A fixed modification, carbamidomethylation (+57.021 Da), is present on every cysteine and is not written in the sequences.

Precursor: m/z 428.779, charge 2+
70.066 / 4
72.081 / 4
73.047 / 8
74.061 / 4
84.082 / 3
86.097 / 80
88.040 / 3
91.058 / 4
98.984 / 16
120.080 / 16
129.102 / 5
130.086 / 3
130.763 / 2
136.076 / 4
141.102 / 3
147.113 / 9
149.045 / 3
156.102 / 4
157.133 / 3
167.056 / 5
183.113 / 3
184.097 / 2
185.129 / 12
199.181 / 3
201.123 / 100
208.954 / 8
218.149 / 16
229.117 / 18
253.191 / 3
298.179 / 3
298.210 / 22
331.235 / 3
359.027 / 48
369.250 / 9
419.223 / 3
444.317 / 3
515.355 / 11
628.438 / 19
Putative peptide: DILALLAK
Confidence in the match: firm, 99%
Modifications: none; Molecular formula: C40H73N9O11; Theoretical neutral mass: 855.5430 Da; Explained intensity: 68%; Cleavages seen: 6 of 7; Protein match: Response regulator transcription factor (IGS65_005485, A0AAX1K0J3); Taxon: Streptococcus mutans; Residues the ladder does not order: D1-I2
What each peak is: 147.113: y1 +K | 218.149: y2 +A | 331.235: y3 +L | 444.317: y4 +L | 515.355: y5 +A | 628.438: y6 +L | 229.117: b2 +DI | 129.102: y1-H2O | 130.086: y1-NH3 | 88.040: a1 | 201.123: a2 | 157.133: int. LA-CO | 185.129: int. LA | 298.210: int. ILA | 369.250: int. ALLA | 84.082: immonium K-NH3 | 86.097: immonium L/I

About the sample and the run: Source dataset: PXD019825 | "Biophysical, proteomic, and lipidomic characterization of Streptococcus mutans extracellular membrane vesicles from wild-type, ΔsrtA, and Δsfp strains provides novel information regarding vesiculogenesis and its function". The sample was obtained from Streptococcus mutans serotype C. Sample details: material: cytoplasmic membrane; medium: Terleckyj defined medium; genotype: srtA deletion. Digestion was done with trypsin. Spectra from Q Exactive HF.